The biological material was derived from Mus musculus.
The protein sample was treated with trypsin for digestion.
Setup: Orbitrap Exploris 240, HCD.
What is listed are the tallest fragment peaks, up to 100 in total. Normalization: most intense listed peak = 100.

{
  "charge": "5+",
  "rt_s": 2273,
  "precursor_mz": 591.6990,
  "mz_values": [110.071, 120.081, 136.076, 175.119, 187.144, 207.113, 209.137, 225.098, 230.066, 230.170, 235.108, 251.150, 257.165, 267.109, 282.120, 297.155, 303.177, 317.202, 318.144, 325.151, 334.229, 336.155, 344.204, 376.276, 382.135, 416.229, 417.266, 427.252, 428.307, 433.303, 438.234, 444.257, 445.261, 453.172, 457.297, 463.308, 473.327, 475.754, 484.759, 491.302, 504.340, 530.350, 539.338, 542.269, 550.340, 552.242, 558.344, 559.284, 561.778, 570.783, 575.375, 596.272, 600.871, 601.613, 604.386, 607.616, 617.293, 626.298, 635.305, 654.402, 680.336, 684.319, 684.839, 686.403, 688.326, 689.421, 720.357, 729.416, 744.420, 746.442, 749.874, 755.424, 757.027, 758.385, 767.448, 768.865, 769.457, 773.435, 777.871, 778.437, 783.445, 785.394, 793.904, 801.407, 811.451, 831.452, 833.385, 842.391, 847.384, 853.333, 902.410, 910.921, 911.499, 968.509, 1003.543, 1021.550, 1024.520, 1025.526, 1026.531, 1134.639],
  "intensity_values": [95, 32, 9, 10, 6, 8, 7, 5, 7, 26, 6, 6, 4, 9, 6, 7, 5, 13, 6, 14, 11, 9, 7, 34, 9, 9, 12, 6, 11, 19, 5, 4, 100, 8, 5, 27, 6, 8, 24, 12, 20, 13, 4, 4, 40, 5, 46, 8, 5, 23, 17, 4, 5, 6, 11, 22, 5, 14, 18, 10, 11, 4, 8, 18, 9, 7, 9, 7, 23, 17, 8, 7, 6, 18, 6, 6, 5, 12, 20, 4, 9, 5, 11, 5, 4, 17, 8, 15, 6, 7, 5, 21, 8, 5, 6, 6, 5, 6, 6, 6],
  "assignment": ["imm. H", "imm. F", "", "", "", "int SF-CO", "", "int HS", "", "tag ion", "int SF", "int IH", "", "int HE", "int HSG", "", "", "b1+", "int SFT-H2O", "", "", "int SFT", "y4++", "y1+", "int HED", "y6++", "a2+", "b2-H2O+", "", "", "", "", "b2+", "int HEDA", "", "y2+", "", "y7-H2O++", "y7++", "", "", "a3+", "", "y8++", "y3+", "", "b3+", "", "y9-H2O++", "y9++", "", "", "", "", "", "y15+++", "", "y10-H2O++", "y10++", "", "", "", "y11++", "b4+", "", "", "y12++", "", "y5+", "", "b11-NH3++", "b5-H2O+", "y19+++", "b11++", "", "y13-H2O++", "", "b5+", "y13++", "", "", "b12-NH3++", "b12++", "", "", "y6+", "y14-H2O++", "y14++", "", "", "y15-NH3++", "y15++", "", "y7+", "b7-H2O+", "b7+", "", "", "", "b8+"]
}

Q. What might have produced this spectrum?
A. (+229.16)-SQLQSFTIHEDAVEGDHSGHSSK(+229.16) (almost certain, 99%)